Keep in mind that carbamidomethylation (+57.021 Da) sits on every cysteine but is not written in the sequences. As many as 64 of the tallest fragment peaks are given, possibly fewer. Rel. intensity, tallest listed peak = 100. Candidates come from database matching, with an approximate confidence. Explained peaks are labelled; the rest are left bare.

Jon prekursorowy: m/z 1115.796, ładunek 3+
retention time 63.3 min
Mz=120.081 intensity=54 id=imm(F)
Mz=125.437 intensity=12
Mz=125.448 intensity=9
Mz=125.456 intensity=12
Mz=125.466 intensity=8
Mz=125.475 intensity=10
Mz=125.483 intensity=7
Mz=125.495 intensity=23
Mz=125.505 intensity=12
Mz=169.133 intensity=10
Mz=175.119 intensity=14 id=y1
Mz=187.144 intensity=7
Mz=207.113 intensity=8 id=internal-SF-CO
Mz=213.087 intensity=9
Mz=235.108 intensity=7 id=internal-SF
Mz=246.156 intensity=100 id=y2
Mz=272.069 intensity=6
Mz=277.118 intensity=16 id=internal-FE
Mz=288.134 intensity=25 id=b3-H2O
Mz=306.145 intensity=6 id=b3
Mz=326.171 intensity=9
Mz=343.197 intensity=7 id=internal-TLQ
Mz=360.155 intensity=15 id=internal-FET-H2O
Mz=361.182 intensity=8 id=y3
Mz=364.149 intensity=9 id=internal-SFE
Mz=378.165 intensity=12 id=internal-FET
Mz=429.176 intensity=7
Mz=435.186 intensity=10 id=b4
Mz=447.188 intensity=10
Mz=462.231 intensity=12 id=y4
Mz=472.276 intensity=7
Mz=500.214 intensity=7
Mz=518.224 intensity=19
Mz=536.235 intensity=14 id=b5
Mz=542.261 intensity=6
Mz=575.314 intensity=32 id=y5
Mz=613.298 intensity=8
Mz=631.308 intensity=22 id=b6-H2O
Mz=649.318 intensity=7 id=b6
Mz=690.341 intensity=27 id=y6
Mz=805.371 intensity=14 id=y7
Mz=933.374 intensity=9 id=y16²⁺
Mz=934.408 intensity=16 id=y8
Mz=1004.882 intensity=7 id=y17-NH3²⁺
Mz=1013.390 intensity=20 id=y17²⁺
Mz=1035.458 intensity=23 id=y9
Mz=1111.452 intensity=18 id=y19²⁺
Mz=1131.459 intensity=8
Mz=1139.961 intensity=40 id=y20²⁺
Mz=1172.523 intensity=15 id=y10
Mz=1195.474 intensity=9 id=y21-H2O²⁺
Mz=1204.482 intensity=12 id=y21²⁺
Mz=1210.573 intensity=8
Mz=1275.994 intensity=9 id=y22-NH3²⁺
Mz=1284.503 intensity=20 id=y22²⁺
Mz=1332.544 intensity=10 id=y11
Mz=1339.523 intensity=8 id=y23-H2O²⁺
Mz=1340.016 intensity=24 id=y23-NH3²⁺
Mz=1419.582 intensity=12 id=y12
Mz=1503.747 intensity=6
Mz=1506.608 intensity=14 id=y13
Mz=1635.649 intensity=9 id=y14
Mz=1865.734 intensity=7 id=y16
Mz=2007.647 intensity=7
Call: ASFETLQCEGPVCTEESSCHTEDDLTDAR selected as M+1 [0.90]
PTMs: only the fixed ones
Theoretical neutral mass: 3343.3551 Da
Bonds covered: 24 of 28
Precursor neutral mass: 3344.366 Da (M+1 peak)
Residues whose order the peaks leave open: A1-F3, P11-V12, T14-E15

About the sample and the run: organism=Homo sapiens. Experimental condition: material: Burkitt lymphoma cells; extract: whole proteome; method: Q Exactive LC-MS/MS. Fragmentation = HCD.